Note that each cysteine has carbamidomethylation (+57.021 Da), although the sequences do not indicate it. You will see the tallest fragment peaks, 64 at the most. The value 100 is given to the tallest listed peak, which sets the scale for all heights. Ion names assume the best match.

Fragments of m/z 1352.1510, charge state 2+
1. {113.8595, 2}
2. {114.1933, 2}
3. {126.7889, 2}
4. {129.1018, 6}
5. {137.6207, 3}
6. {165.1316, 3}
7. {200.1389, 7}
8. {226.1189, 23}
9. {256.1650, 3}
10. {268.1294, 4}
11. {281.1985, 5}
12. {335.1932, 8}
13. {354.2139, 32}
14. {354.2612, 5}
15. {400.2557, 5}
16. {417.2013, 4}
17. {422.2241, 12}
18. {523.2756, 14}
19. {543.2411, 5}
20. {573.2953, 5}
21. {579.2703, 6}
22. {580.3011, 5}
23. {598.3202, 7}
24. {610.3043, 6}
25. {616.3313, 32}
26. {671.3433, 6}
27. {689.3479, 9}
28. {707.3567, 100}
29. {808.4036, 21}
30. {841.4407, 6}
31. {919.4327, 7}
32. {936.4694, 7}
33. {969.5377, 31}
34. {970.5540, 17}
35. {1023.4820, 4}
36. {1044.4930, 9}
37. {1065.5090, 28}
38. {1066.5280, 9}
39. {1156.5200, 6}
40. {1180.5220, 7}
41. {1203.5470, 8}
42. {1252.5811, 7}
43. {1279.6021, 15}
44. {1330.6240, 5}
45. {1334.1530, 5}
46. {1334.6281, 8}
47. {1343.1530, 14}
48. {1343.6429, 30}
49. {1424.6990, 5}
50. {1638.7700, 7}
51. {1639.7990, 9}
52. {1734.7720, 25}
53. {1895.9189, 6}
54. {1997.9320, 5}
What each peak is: {"y3": 335.1932, "y4": 422.2241, "y5": 523.2756, "y6": 610.3043, "y7": 707.3567, "y8": 808.4036, "y9": 936.4694, "y10": 1065.5090, "y11": 1180.5220, "y12": 1279.6021, "y16": 1734.7720, "y19^2+": 1044.4930, "y23^2+": 1252.5811, "b2": 200.1389, "b4": 400.2557, "b6": 616.3313, "b8": 841.4407, "b9": 969.5377, "b13": 1424.6990, "b17": 1895.9189, "y1-H2O": 129.1018, "y7-H2O": 689.3479, "y9-NH3": 919.4327, "b3-H2O": 281.1985, "b6-H2O": 598.3202, "precursor-H2O^2+": 1343.1530, "precursor-NH3^2+": 1343.6429, "int. PQ": 226.1189, "int. PQK": 354.2139, "int. VTSE": 417.2013}
Ranking: {"AKVTSEPQKPNEDVDEQTPSTSSTK": "99%"}
PTMs: none; Explained intensity: 79%; Bonds covered: 15 of 24; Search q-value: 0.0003; Observed mass: 2702.287 Da

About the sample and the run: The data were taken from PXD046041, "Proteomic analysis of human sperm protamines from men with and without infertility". The sample analysed here came from Homo sapiens. Hypotonic sperm lysis, reduction/alkylation, HCl acid extraction and TCA precipitation of protamines; SDS-PAGE protamine 1/2 bands digested with trypsin, chymotrypsin or elastase; nanoLC C18 30 min gradient, Orbitrap Fusion Lumos data-dependent MS/MS. The sample: material: sperm; extract: acid-extracted protamines, gel bands of protamine 1 and 2. The protein sample was treated with trypsin for digestion. The instrument was Orbitrap Fusion Lumos.